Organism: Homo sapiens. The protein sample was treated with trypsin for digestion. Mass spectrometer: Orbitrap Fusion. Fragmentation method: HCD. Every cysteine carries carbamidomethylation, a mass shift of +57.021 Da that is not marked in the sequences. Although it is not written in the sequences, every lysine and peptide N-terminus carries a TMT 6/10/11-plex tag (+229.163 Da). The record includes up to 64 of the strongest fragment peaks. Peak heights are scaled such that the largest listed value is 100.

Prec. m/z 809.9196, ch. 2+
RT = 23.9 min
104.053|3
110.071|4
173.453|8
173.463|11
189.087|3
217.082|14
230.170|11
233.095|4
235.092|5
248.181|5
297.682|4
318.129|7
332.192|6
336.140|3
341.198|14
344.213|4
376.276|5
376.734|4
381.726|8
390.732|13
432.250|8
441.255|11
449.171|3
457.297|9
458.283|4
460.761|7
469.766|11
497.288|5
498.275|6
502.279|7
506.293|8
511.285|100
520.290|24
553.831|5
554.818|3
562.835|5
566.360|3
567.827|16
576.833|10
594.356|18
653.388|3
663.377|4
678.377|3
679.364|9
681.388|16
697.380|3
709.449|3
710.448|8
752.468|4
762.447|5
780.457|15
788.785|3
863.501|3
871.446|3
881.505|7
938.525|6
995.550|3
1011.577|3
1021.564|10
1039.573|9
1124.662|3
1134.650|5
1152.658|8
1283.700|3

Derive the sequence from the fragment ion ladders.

For precursor m/z 809.9196 and charge 2+: neutral mass 1617.825 Da.

In the b series, reading runs from the N-terminus and begins at a proton (1.007):
b1 344.213: +343.206 = N with the terminal +229.16
b2 457.297: +113.084 = L/I
b3 594.356: +137.059 = H
b4 681.388: +87.032 = S
b5 780.457: +99.069 = V
b6 881.505: +101.048 = T
b7 938.525: +57.020 = G
b8 1039.573: +101.048 = T
b9 1152.658: +113.085 = L/I
b10 1283.700: +131.042 = M
Whole peptide (MH+, less water) minus the last b ion: 317.12 = a gap that fits M + W (order open)

What the steps support is NLHSVTGTLM[317.12 Da]; they leave the rest open. L is written for L/I.

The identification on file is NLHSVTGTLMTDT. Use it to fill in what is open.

317.12: TDT, 317.122 by calculation
Total: 1617.824 Da calculated, 1617.825 Da from the precursor.

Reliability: almost certain, 99%
Fragment matches: 104.053 imm M, 110.071 imm H, 217.082 y2-18, 230.170 whole tag, 233.095 MT internal, 235.092 y2, 318.129 y3-18, 336.140 y3, 344.213 b1, 432.250 b6-18^2, 441.255 b6^2, 449.171 y4-18, 457.297 b2, 460.761 b7-18^2, 469.766 b7^2, 511.285 b8-18^2, 520.290 b8^2, 566.360 a3, 567.827 b9-18^2, 576.833 b9^2, 594.356 b3, 663.377 b4-18, 681.388 b4, 762.447 b5-18, 780.457 b5, 863.501 b6-18, 881.505 b6, 938.525 b7, 1011.577 a8, 1021.564 b8-18, 1039.573 b8, 1124.662 a9, 1134.650 b9-18, 1152.658 b9, 1283.700 b10